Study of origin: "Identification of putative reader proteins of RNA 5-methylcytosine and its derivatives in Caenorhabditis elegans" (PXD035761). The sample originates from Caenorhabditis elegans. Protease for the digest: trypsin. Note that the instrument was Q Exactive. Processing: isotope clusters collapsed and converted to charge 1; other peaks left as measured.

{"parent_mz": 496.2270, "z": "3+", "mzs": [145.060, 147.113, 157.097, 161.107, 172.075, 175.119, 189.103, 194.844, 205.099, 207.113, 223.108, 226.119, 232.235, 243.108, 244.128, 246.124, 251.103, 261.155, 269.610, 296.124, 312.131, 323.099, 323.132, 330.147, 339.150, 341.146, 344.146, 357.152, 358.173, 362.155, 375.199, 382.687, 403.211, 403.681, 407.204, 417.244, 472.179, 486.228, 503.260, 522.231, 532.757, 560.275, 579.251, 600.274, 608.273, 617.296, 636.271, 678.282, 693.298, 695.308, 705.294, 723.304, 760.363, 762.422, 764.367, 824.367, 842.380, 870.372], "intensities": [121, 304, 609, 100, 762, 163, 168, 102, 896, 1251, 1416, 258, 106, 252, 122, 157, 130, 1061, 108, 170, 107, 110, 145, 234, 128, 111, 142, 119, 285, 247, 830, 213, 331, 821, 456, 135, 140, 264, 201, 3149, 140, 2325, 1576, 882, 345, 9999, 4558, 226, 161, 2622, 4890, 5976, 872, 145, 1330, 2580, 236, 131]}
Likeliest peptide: RSYDGGSFGGQNNK 99%
Calculated monoisotopic mass: 1485.6597 Da | Explained intensity: 79% | Bonds covered: 11 of 13 | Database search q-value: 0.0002 | Protein: Probable H/ACA ribonucleoprotein complex subunit 1-like protein (garr-1, Q9TYK1) | Location: 226-239 | Organism: Caenorhabditis elegans | Neutral mass: 1485.659 Da | Order not fixed by the main ion series: R1-Y3
Marked peaks: 617.30 -> y6, 723.30 -> b7, 705.29 -> b7-H2O, 636.27 -> b6, 522.23 -> b4, 695.31 -> a7, 560.28 -> y5, 579.25 -> b5, 223.11 -> int. SY-CO, 764.37 -> y7, 261.16 -> y2, 600.27 -> y6-NH3, 375.20 -> y3, 407.20 -> b3, 608.27 -> a6, 147.11 -> y1, 358.17 -> y3-NH3, 486.23 -> y4-NH3, 243.11 -> int. QN, 362.16 -> b7(2+), 842.38 -> a8, 382.69 -> y7(2+), 503.26 -> y4, 870.37 -> b8, 251.10 -> int. SY, 244.13 -> y2-NH3, 145.06 -> int. GS, 357.15 -> int. QNN